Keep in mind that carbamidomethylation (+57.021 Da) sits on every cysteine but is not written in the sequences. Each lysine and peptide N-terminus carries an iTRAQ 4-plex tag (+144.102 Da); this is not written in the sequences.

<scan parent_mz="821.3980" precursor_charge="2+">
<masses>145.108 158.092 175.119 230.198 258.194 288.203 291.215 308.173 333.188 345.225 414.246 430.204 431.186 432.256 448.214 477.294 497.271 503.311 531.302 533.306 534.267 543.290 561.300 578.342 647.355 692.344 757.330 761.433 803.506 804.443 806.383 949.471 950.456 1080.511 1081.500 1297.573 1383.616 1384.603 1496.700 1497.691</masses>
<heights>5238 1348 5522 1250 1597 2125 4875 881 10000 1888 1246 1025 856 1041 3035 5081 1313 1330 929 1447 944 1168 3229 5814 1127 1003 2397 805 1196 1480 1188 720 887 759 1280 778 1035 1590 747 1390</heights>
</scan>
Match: LSSEMNTSTVN[Deamidated]SAR - 99%
Modified residues: deamidation on N11 | Monoisotopic mass: 1640.7797 Da | Error: +1.0 ppm | Matched intensity: 57% | From protein: Lamin-B1 (Lmnb1, P14733) | Precursor neutral mass: 1640.781 Da | Residues whose order the peaks leave open: T7-V10, S12-A13
Peak annotations: 145.108: whole tag; 158.092: y1-NH3; 175.119: y1; 230.198: a1; 258.194: b1; 333.188: y3; 345.225: b2; 414.246: b3-H2O; 430.204: y4-H2O; 431.186: y4-NH3; 432.256: b3; 448.214: y4; 533.306: a4; 543.290: b4-H2O; 561.300: b4; 692.344: b5; 806.383: b6; 950.456: y9; 1081.500: y10; 1297.573: y12; 1384.603: y13

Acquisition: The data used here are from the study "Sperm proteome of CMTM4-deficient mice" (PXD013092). Taxon: Mus musculus. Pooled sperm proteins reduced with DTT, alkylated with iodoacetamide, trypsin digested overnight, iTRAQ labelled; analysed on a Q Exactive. Sample details: material: sperm; itraq mix: Cmtm4 knockout and wild type. enzyme=trypsin. The spectra were recorded on Q Exactive.